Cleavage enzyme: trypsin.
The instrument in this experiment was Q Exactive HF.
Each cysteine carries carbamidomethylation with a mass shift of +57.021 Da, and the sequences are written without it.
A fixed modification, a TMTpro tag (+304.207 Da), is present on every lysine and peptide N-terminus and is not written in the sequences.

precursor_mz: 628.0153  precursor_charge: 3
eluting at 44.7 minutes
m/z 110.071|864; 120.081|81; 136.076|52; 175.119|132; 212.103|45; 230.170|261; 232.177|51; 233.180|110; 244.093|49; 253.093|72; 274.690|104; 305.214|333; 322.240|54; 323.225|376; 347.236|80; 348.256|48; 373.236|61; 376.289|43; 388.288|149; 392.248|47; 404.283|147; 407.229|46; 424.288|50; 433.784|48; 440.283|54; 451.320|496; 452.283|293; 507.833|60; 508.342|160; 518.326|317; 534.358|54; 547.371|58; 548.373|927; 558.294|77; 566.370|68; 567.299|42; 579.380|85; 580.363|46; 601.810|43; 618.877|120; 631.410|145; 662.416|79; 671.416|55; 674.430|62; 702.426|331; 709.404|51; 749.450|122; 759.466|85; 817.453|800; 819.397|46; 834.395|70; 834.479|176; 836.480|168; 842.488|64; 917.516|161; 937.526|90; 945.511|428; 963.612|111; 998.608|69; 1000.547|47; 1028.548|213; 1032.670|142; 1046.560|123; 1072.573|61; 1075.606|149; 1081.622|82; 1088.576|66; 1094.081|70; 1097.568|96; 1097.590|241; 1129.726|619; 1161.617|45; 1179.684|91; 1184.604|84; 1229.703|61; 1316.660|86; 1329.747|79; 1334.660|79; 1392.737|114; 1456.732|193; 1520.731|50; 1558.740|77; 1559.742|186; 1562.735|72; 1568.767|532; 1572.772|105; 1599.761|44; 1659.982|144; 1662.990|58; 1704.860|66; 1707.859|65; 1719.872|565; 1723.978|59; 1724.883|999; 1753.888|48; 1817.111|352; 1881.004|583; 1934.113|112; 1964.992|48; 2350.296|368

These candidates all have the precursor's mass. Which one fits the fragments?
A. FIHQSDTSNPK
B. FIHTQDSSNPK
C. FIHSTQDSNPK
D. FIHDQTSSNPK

Result: D, FIHDQTSSNPK. How many b and y ions does each candidate match? 10 for A, 11 for B, 9 for C and 14 for D.

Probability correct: 0.99
Assigned peaks:
y1 451.320
y2 548.373
y2 2+ 274.690
y3 662.416
y4 749.450
y5 836.480
y6 937.526
b1 452.283
b3 702.426
b4 817.453
b5 945.511
b6 1046.560
b7 2+ 567.299
b9 1334.660
b6-H2O 1028.548
b7-H2O 2+ 558.294
b8-H2O 2+ 601.810
b9-H2O 1316.660
a1 424.288
a3 674.430
a5 917.516
immonium H 110.071
immonium F 120.081
whole tag 305.214